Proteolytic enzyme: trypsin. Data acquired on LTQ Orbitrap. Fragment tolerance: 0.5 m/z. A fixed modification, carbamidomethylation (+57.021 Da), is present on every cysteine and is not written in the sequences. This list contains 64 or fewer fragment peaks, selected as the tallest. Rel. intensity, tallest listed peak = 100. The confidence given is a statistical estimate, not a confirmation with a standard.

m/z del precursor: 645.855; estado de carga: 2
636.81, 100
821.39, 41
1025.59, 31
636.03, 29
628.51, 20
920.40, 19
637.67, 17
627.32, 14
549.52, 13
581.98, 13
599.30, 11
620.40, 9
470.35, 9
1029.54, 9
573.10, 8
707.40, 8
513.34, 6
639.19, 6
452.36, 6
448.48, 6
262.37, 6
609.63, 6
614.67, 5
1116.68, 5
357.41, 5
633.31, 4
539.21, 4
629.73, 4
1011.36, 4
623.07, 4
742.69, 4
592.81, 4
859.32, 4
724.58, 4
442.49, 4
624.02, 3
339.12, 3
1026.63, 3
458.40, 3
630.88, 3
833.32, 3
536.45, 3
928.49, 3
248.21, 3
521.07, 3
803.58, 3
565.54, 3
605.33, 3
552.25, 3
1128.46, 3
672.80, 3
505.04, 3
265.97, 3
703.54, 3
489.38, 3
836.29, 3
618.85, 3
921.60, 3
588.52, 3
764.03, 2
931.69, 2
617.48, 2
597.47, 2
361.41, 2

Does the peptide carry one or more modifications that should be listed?
No, none.

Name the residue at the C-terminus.
R, that is, arginine.

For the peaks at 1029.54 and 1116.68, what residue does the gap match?
The gap amounts to 87.14; the matching residue is serine (S) at residue mass 87.03.

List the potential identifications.
IGSLVNSATSVSR 99%

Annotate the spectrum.
262.37 y2, 361.41 y3, 448.48 y4, 549.52 y5, 620.40 y6, 707.40 y7, 821.39 y8, 920.40 y9, 470.35 b5, 1029.54 b11, 1116.68 b12, 803.58 y8-H2O, 452.36 b5-H2O, 724.58 b8-H2O, 442.49 a5, 636.81 precursor-H2O++

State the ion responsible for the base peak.
m/z: 636.81 | Ion: precursor-H2O++ | Description: the whole peptide after loss of water